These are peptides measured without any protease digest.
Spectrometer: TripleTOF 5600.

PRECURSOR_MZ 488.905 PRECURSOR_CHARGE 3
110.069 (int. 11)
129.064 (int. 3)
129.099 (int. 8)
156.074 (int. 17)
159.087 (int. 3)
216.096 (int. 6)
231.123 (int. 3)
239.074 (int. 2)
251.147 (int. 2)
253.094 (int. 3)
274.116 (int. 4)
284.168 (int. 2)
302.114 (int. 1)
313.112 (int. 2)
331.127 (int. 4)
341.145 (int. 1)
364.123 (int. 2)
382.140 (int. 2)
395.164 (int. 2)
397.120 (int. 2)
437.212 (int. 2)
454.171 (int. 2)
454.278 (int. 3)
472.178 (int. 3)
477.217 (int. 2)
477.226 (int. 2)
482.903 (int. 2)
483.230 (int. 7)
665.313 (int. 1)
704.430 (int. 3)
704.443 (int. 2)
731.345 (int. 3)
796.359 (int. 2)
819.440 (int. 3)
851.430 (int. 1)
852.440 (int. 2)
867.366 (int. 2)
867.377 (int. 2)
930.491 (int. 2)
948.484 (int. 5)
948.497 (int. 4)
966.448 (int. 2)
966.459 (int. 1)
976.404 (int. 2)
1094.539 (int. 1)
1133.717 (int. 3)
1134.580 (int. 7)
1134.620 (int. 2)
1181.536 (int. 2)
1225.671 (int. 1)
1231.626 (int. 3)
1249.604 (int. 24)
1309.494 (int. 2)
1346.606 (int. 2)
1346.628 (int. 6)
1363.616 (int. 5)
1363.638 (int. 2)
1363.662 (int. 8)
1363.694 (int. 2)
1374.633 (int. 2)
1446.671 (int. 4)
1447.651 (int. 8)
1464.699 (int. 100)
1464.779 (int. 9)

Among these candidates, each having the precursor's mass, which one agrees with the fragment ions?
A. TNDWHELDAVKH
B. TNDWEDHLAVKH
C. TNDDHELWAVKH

B, which is TNDWEDHLAVKH. Matched b and y ions by option: 10 for A, 12 for B and 9 for C.

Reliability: 99%
Fragment matches:
ion	m/z
precursor	1464.699
y10	1249.604
y1	156.074
imm. H	110.069
precursor-NH3^3	483.230
y9	1134.580
b2	216.096
y8	948.484
b3	331.127
y10-H2O	1231.626
y4	454.278
y6	704.430
y7	819.440
int(DHLA)	437.212
y2	284.168
y11-NH3	1346.606
int(EDH-H2O)	364.123
y8-H2O	930.491
b10	1181.536
b3-H2O	313.112
int(EDH)	382.140
precursor-H2O^3	482.903
y11	1363.638